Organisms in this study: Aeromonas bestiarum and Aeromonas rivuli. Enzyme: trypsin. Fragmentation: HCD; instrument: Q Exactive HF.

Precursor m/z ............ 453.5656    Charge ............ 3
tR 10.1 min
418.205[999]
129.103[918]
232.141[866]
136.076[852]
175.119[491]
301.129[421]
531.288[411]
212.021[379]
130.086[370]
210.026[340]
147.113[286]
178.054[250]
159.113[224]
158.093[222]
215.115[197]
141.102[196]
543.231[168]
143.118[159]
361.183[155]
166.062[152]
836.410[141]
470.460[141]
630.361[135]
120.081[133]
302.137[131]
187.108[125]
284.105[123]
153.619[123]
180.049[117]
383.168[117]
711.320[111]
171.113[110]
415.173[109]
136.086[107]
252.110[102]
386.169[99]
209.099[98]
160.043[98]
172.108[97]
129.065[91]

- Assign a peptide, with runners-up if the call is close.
  YHNQVSVLGEGR (0.99)

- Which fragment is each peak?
  175.119 y1; 232.141 y2; 361.183 y3; 418.205 y4; 531.288 y5; 630.361 y6; 301.129 b2; 415.173 b3; 543.231 b4; 158.093 y1-17; 215.115 y2-17; 711.320 b6-18; 143.118 int LG-28; 159.113 int VS-28; 171.113 int LG; 187.108 int VS; 252.110 int HN; 136.076 Y immonium

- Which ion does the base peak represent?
  m/z 418.205 is due to y4, that is, the last 4 residues (GEGR), charge 1+.

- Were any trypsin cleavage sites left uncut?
  Zero missed sites.